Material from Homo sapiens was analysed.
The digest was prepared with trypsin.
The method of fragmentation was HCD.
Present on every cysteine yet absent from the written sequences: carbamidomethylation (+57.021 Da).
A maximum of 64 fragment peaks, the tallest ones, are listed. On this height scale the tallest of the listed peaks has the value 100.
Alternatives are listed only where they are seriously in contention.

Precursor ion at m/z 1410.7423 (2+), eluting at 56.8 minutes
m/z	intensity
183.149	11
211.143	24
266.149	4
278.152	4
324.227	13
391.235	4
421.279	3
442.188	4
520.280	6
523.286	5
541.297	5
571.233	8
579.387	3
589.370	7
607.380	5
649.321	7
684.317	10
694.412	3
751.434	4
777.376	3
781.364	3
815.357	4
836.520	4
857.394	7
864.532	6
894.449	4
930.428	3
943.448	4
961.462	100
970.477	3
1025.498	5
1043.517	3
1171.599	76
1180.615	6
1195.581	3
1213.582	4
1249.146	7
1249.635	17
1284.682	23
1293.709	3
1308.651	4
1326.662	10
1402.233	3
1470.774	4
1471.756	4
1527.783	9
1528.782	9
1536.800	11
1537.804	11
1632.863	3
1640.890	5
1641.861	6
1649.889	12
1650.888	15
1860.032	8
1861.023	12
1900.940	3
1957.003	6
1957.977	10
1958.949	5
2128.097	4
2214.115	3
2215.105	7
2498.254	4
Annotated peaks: y2 278.15 | y3 391.24 | y4 520.28 | y5 649.32 | y6 777.38 | y8 961.46 | y10 1171.60 | y11 1284.68 | y12 1470.77 | y13 1527.78 | y14 1640.89 | y21 2214.12 | y24 2+ 1249.15 | b2 211.14 | b3 324.23 | b4 421.28 | b6 607.38 | b7 694.41 | b8 751.43 | b13 1180.62 | b14 1293.71 | b16 1536.80 | b17 1649.89 | b19 1860.03 | y8-H2O 943.45 | y18-NH3 2+ 970.48 | b6-H2O 589.37 | a2 183.15 | a6 579.39 | precursor-NH3 2+ 1402.23 | int PIPSQ 523.29 | int PSVSGL 541.30 | int PSQEE 571.23 | int PSQEEL 684.32 | y13 isotope 1528.78 | b16 isotope 1537.80 | b17 isotope 1650.89 | b19 isotope 1861.02 | y21 isotope 2215.11
Potential peptides:
1. PLLPSVSGLGGSDLGWLPIPSQEELMK [99%]
PTMs: none
Chemical formula: C128H206N30O39S
Mass error: -2.8 ppm
Matched intensity: 78%
Cleavages seen: 17 of 26
Protein: Forkhead box protein I1 (FOXI1, Q12951)
Measured neutral mass: 2819.470 Da
Order taken from the database: P1-L2, S5-V6, L9-D13, P18-I19, P20-S21, M26-K27